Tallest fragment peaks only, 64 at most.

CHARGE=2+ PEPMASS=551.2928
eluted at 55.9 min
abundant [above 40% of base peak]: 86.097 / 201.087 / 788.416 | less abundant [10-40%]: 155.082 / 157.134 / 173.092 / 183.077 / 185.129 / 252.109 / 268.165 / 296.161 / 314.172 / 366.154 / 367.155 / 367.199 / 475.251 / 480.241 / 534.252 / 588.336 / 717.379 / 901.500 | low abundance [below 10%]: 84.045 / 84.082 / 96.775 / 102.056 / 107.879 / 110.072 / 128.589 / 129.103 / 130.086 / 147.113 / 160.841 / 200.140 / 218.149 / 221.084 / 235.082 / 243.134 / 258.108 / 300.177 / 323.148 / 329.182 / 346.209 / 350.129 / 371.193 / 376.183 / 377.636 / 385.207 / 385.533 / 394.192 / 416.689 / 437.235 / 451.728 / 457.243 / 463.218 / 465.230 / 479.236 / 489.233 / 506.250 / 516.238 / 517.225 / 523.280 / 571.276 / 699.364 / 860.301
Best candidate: EAIAELEQAK
Assignment confidence: very high, 99%
PTMs: none
Formula: C47H80N12O18
Monoisotopic mass: 1100.5714 Da
Share of listed intensity explained: 69%
Bond coverage: 8 of 9
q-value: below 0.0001
Observed mass: 1100.571 Da
Order not fixed by the main ion series: E1-A2
What each peak is: 147.113 is y1; 218.149 is y2; 346.209 is y3; 475.251 is y4; 588.336 is y5; 717.379 is y6; 788.416 is y7; 901.500 is y8; 201.087 is b2; 314.172 is b3; 385.207 is b4; 129.103 is y1-H2O; 130.086 is y1-NH3; 200.140 is y2-H2O; 329.182 is y3-NH3; 457.243 is y4-H2O; 699.364 is y6-H2O; 183.077 is b2-H2O; 296.161 is b3-H2O; 367.199 is b4-H2O; 102.056 is a1; 173.092 is a2; 157.134 is internal AI-CO; 185.129 is internal AI; 243.134 is internal EL; 258.108 is internal EQ; 371.193 is internal LEQ; 84.045 is E-H2O immonium; 84.082 is K-NH3 immonium; 86.097 is L/I immonium

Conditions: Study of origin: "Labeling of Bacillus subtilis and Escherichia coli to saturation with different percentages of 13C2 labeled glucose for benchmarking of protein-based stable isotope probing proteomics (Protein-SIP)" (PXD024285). The study's record names Escherichia coli and Bacillus subtilis subsp. subtilis 6051-HGW. Benchmark for protein-based stable isotope probing: Escherichia coli and Bacillus subtilis pure cultures were grown to saturation labeling with glucose in which 0 to 10% was replaced by single-carbon labeled 13C2 glucose (eight levels, triplicate cultures). Proteomes were measured to test algorithms estimating 13C content of peptides. Sample conditions: strain: ATCC 6051; material: cells; medium: Bacillus minimal medium with glucose; treatment: glucose-2-13C labeling; dose: 0% 13C2 glucose (natural abundance). enzyme=trypsin. MS instrument: Q Exactive Plus | fragmentation: HCD.